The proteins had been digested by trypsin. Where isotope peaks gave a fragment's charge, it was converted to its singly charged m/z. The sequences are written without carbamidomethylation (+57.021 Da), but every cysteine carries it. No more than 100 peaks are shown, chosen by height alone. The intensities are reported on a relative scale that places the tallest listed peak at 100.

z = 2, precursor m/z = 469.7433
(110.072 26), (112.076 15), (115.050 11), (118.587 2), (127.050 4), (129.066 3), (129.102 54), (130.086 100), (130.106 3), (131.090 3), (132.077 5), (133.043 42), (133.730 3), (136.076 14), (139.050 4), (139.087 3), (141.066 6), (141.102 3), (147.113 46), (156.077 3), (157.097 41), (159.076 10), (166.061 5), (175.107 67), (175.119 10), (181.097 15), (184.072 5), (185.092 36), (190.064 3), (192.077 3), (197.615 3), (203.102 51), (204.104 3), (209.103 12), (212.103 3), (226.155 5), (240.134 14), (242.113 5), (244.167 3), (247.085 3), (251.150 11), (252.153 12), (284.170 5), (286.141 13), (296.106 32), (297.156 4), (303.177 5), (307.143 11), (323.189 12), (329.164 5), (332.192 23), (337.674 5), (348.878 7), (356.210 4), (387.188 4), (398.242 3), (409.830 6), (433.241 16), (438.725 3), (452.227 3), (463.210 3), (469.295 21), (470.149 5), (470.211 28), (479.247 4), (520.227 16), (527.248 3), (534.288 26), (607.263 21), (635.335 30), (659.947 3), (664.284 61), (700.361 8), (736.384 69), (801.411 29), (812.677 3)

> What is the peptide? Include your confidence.
TTTTTTGQK
Confidence: high, 99%
Runners-up: n/a

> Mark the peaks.
129.102 y1-H2O | 130.086 y1-NH3 | 130.106 y1-H2O M+1 | 131.090 y1-NH3 M+1 | 141.066 int TG-H2O | 147.113 y1 | 159.076 int TG | 175.107 a2 | 185.092 b2-H2O | 203.102 b2 | 204.104 b2 M+1 | 286.141 b3-H2O | 332.192 y3 | 387.188 b4-H2O | 433.241 y4 | 534.288 y5 | 635.335 y6 | 736.384 y7

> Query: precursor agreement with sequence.
With a calculated m/z of 469.7431, the error comes to +0.4 ppm.